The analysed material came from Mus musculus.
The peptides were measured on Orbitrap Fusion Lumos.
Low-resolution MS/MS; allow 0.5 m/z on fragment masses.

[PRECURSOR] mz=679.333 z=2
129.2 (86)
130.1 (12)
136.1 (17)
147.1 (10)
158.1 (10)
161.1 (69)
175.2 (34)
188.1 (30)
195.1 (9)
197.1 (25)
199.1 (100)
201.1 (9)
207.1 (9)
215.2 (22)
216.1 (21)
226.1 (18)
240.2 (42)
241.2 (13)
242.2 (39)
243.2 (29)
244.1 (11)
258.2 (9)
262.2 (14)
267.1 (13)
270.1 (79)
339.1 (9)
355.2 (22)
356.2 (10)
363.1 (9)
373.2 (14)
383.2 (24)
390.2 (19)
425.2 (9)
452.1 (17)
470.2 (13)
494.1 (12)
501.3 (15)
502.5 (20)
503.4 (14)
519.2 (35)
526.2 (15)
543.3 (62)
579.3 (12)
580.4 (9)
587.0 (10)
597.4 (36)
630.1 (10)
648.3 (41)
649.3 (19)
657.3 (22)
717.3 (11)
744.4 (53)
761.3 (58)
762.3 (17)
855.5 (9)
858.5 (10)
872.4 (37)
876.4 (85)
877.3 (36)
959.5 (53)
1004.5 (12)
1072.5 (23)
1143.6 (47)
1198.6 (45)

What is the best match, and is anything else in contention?
[-17.0265]-QIEKDLEEQSR (prob. 0.99)

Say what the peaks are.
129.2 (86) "n/a"
130.1 (12) "n/a"
136.1 (17) "n/a"
147.1 (10) "n/a"
158.1 (10) "y1-NH3+"
161.1 (69) "n/a"
175.2 (34) "y1+"
188.1 (30) "n/a"
195.1 (9) "n/a"
197.1 (25) "a2+"
199.1 (100) "n/a"
201.1 (9) "n/a"
207.1 (9) "b2-H2O+"
215.2 (22) "n/a"
216.1 (21) "n/a"
226.1 (18) "n/a"
240.2 (42) "n/a"
241.2 (13) "n/a"
242.2 (39) "n/a"
243.2 (29) "n/a"
244.1 (11) "n/a"
258.2 (9) "n/a"
262.2 (14) "y2+"
267.1 (13) "n/a"
270.1 (79) "n/a"
339.1 (9) "n/a"
355.2 (22) "n/a"
356.2 (10) "n/a"
363.1 (9) "n/a"
373.2 (14) "y3-NH3+"
383.2 (24) "n/a"
390.2 (19) "y3+"
425.2 (9) "n/a"
452.1 (17) "n/a"
470.2 (13) "n/a"
494.1 (12) "n/a"
501.3 (15) "y4-H2O+"
502.5 (20) "n/a"
503.4 (14) "n/a"
519.2 (35) "y4+"
526.2 (15) "n/a"
543.3 (62) "n/a"
579.3 (12) "b5-H2O+"
580.4 (9) "n/a"
587.0 (10) "n/a"
597.4 (36) "b5+"
630.1 (10) "n/a"
648.3 (41) "y5+"
649.3 (19) "y5+ M+1"
657.3 (22) "n/a"
717.3 (11) "n/a"
744.4 (53) "n/a"
761.3 (58) "y6+"
762.3 (17) "y6+ M+1"
855.5 (9) "n/a"
858.5 (10) "n/a"
872.4 (37) "n/a"
876.4 (85) "y7+"
877.3 (36) "y7+ M+1"
959.5 (53) "n/a"
1004.5 (12) "y8+"
1072.5 (23) "n/a"
1143.6 (47) "n/a"
1198.6 (45) "n/a"

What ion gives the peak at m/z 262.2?
m/z 262.2 is identified as y2+, representing the last 2 residues (SR), charge 1+.